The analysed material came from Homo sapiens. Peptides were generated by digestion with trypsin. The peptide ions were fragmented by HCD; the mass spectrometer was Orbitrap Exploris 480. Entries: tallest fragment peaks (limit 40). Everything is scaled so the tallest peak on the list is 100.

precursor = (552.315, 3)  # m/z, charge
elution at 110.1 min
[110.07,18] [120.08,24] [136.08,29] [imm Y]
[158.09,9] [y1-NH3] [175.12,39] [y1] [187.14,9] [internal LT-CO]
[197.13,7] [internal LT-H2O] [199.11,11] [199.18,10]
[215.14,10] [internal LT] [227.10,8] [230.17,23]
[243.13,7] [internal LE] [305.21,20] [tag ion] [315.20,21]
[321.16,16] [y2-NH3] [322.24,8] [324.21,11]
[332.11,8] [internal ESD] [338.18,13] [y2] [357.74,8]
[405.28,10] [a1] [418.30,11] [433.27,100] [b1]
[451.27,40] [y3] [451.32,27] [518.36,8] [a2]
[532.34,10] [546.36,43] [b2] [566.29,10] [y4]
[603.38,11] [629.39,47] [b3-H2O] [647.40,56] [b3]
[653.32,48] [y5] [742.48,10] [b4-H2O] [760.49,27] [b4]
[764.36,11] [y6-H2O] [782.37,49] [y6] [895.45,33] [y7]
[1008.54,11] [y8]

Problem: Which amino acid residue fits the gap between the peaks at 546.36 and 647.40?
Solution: gap=101.04; residue=threonine (T); residue mass=101.05

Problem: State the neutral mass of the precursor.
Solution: The neutral mass is 1653.923 Da, from (m/z − 1.00728) × 3.

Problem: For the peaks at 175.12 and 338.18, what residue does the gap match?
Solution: Gap: 163.06 | Match: tyrosine (Y) | Residue mass: 163.06

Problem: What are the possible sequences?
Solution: [TMTpro]-QLTLLESDLYR
Match confidence: very strong, 99%

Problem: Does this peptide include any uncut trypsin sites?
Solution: There are none.